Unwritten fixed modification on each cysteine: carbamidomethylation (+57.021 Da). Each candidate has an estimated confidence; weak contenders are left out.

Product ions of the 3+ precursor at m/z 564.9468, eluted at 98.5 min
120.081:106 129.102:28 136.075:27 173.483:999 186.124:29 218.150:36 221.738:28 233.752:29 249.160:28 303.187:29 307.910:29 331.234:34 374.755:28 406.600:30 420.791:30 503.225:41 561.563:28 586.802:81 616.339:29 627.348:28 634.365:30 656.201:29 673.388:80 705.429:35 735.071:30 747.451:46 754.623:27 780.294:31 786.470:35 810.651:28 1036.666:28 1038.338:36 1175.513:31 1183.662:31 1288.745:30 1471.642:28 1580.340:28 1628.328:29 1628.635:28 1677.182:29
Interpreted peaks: 120.081 (immonium F), 129.102 (y1-H2O), 218.150 (y2), 331.234 (y3), 503.225 (b6-H2O), 586.802 (y10 2+), 673.388 (y6), 786.470 (y7)
Proposed peptides:
* GTSFGAPCELENVLAK	90%
Modified residues: only the fixed ones | Elemental formula: C73H117N19O25S | Theoretical neutral mass: 1691.8189 Da | Mass error: -0.2 ppm | Source protein: Glutamate-1-semialdehyde 2,1-aminomutase, chloroplastic (GSA, Q39566) | Neutral mass: 1691.819 Da

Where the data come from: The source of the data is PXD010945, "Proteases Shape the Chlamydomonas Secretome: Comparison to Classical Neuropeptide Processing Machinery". Sample source (organism): Chlamydomonas reinhardtii. Conditions of this sample: material: soluble secretome of mating gametes; extract: SDS-PAGE gel slice, tryptic digest. Protein cleavage by trypsin. MS instrument: Orbitrap Fusion | fragmentation: HCD.